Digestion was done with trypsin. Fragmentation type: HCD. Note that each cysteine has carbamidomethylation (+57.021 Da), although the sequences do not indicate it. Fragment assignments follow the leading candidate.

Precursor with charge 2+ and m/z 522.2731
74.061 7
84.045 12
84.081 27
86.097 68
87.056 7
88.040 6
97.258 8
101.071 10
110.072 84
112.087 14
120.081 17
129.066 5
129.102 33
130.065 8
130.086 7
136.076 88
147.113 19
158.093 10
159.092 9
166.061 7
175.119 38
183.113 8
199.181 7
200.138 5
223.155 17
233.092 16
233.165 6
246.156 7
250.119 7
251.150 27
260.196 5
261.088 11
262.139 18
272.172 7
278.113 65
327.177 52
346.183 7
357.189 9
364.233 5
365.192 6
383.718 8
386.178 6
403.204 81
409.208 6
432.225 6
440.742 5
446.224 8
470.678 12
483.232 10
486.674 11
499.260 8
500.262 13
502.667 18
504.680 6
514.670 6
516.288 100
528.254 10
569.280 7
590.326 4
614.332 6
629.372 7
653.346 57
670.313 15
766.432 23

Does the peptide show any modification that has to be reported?
No modifications to list.

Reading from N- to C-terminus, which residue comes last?
The residue is arginine (R).

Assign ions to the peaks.
175.119  y1 +R
346.183  y3 +GN
403.204  y4 +G
516.288  y5 +L
653.346  y6 +H
327.177  y6^2
766.432  y7 +L
383.718  y7^2
440.742  y8^2 +N
278.113  b2 +YN
528.254  b4 +LH
158.093  y1-NH3
386.178  y4-NH3
499.260  y5-NH3
432.225  y8-NH3^2
261.088  b2-NH3
250.119  a2
500.262  a4
223.155  int(LH-CO)
251.150  int(LH)
364.233  int(LHL)
365.192  int(NLH)
86.097  imm(L/I)
87.056  imm(N)
110.072  imm(H)
112.087  imm(R-NH3)
136.076  imm(Y)

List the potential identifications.
YNLHLGGNR [0.99]

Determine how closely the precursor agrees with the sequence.
We calculate m/z 522.2727, so the error is +0.8 ppm.

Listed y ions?
y1, y3, y4, y5, y6, y7 and y8.

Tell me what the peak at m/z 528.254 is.
m/z 528.254, ion b4, the first 4 residues (YNLH), charge 1+.